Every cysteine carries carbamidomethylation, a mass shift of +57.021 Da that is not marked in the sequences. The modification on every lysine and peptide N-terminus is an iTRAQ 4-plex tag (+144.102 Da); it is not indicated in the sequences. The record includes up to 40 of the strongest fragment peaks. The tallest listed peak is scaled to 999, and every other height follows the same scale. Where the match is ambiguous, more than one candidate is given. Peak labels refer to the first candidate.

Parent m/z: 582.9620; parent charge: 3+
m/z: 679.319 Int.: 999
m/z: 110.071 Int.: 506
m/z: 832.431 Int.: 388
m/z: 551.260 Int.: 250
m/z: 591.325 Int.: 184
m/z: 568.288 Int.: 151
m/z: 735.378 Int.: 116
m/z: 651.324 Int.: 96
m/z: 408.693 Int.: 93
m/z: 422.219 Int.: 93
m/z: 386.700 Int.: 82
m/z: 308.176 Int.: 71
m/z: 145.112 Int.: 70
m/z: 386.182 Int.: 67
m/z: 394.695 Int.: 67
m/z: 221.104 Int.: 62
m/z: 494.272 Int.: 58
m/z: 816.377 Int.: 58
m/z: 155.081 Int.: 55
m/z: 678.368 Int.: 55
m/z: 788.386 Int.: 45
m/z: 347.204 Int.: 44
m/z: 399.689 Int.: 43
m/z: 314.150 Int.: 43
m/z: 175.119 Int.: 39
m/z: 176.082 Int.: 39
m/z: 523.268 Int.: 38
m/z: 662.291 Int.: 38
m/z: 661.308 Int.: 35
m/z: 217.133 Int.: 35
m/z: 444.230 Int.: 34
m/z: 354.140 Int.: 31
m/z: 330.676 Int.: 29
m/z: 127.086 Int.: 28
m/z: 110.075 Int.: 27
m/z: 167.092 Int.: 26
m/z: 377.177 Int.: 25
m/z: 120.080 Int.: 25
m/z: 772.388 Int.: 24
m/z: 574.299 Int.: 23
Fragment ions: 110.07 -> Imm-H, 120.08 -> Imm-F, 127.09 -> internal PG-CO, 155.08 -> internal PG, 175.12 -> y1, 308.18 -> b1, 330.68 -> y6-H2O^2+, 347.20 -> y3, 399.69 -> b5-H2O^2+, 408.69 -> b5^2+, 422.22 -> b2, 494.27 -> y4, 523.27 -> a3, 551.26 -> b3, 574.30 -> y5-NH3, 591.33 -> y5, 651.32 -> a4, 661.31 -> b4-H2O, 662.29 -> b4-NH3, 679.32 -> b4, 735.38 -> y7, 788.39 -> a5, 816.38 -> b5, 832.43 -> y8
Matches:
* YNEQHVPGSPFTAR 99%
Formula: C75[13C]3H115N22[15N]O23 | Monoisotopic mass: 1745.8607 Da | Backbone bonds with an ion: 11 of 13 | Protein match: Filamin-A (FLNA, P21333) | Position in protein: 1938-1951 | Protein's organism: Homo sapiens | Order not fixed by the main ion series: G8-S9, T12-A13

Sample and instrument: Species: Homo sapiens. The sample: material: brain vessel tissue; groups in itraq mix: control and three intracranial aneurysm subgroups (pooled). The protease used was trypsin. The instrument in this experiment was LTQ Orbitrap; ions were fragmented by HCD.